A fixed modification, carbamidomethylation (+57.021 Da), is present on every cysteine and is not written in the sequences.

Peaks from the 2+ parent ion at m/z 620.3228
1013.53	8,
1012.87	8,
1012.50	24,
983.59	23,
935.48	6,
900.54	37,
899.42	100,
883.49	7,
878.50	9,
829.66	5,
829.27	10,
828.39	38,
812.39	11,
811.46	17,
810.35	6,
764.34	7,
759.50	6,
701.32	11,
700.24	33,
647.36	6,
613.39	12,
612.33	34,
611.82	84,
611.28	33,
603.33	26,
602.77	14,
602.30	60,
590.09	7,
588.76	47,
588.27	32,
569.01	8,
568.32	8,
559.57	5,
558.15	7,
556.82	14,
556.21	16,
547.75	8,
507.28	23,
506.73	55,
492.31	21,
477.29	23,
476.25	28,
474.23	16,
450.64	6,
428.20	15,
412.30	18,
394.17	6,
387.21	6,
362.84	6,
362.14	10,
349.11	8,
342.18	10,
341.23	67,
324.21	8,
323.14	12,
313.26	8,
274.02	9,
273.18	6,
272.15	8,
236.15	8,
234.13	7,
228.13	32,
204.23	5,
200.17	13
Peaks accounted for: y2 +GK = 204.23, y4 +GT = 362.14, y5 +N = 476.25, y7 +SH = 700.24, y8 +Q = 828.39, y9 +A = 899.42, y10 +L = 1012.50, y10 2+ = 506.73, b2 +NL = 228.13, b3 +L = 341.23, b4 +A = 412.30, b7 +QSH = 764.34, b8 +N = 878.50, b9 +G = 935.48, y8-H2O = 810.35, y8-NH3 = 811.46, b3-H2O = 323.14, b4-H2O = 394.17, a2 = 200.17, a3 = 313.26, p-H2O 2+ = 611.28, y7 13C = 701.32, y8-NH3 13C = 812.39, y8 13C = 829.27, y9 13C = 900.54
Peptide call: NLLAQSHNGTGK (confidence 99%)
PTMs: none; Molecular formula: C51H86N18O18; Calculated monoisotopic mass: 1238.6367 Da; Error: -4.6 ppm; Intensity explained: 49%; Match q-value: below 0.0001; Protein: RNA helicase (AB1Y20_022348, A0AB34JFY1); Species: Prymnesium parvum; Observed mass: 1238.631 Da; Order taken from the database: N1-L2, S6-H7, G11-K12

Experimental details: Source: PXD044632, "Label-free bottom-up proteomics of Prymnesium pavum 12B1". Species of origin: Prymnesium parvum. Conditions of this sample: strain: 12B1; material: lyophilized cell pellet; extract: tryptic peptides (urea/SDS lysate). Digestion protease: trypsin. Instrument used: Orbitrap Fusion. Fragmentation used: CID. Fragment masses are of low resolution, good to about 0.5 m/z.